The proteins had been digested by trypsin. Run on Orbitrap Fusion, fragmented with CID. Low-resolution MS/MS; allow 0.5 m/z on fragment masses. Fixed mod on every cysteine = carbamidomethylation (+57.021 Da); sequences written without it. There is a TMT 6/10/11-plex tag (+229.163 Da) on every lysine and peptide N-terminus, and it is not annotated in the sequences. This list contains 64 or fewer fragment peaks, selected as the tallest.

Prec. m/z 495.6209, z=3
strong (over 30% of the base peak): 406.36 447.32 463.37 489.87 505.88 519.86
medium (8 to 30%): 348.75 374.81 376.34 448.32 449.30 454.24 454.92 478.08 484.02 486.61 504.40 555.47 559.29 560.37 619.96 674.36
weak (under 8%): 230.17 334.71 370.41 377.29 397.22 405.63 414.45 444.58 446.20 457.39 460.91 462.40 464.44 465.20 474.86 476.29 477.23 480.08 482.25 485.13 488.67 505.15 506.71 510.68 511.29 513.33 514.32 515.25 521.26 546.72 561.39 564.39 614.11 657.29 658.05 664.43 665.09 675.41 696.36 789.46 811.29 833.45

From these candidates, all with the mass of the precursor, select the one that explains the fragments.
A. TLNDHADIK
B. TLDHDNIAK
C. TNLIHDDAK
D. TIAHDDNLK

Answer B: TLDHDNIAK. Count the b and y ions that match: 8 for A, 15 for B, 7 for C and 6 for D.

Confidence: near certain, 99%
Annotated peaks: 376.34 (y1+ +K); 447.32 (y2+ +A); 560.37 (y3+ +I); 674.36 (y4+ +N); 789.46 (y5+ +D); 521.26 (y7++ +DH); 559.29 (b3+ +TLD); 696.36 (b4+ +H); 348.75 (b4++); 406.36 (b5++ +D); 463.37 (b6++ +N); 519.86 (b7++ +I); 555.47 (b8++ +A); 454.24 (b6-H2O++); 454.92 (y6-H2O++ or b6-NH3++); 489.87 (p-H2O+++); 377.29 (y1+ isotope); 448.32 (y2+ isotope); 561.39 (y3+ isotope); 675.41 (y4+ isotope)